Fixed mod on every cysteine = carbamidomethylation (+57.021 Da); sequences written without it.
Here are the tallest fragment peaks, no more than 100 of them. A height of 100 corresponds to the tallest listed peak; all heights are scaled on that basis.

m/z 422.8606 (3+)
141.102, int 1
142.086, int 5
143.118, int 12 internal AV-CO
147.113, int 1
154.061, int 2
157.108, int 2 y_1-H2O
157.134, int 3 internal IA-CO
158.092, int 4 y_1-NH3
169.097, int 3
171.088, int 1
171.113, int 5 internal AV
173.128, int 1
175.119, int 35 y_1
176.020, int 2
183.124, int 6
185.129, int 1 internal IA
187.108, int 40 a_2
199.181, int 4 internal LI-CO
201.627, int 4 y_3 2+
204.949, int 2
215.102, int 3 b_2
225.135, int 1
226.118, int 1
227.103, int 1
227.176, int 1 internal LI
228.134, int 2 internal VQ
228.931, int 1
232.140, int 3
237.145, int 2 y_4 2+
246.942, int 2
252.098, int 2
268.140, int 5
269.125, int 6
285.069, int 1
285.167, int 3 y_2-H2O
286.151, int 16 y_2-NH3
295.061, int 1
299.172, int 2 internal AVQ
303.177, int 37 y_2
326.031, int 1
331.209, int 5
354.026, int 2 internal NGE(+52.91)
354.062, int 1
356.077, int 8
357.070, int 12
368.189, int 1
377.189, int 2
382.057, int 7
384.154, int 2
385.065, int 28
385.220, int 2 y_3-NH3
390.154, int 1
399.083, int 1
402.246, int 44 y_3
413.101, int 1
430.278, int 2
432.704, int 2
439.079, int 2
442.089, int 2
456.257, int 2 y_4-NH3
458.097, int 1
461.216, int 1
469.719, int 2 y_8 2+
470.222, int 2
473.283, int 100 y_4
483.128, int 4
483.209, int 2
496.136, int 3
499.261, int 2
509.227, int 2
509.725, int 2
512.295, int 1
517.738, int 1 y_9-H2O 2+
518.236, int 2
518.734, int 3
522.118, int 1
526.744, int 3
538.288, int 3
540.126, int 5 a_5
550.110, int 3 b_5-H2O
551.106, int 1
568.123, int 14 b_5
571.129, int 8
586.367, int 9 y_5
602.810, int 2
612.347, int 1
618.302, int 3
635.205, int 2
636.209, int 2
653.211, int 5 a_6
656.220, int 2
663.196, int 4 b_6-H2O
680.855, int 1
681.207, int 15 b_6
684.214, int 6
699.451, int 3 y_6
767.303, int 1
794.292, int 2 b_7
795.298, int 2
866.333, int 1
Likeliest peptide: DVNGELIAVQR with an iron(III) ion in place of three protons (+52.911 Da) (unlocalised), probability 90%
Source protein: DNA repair protein RAD50 (RAD50, Q92878)
Residues: 88-98
Species: Homo sapiens
Measured neutral mass: 1265.560 Da

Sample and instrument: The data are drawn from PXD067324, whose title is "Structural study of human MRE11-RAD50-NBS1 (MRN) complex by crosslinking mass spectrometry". organism=Homo sapiens. Conditions of this sample: material: purified recombinant MRN complex with ATM and DNA; strain: Expi293F (expression host); treatment: BS3 crosslinking with 80 bp dsDNA, ATP and ATM; extract: in-gel trypsin digest. Cleavage enzyme: trypsin. The measurements were made on Orbitrap Exploris 480. The software merged each recognised isotope cluster into one peak at charge 1.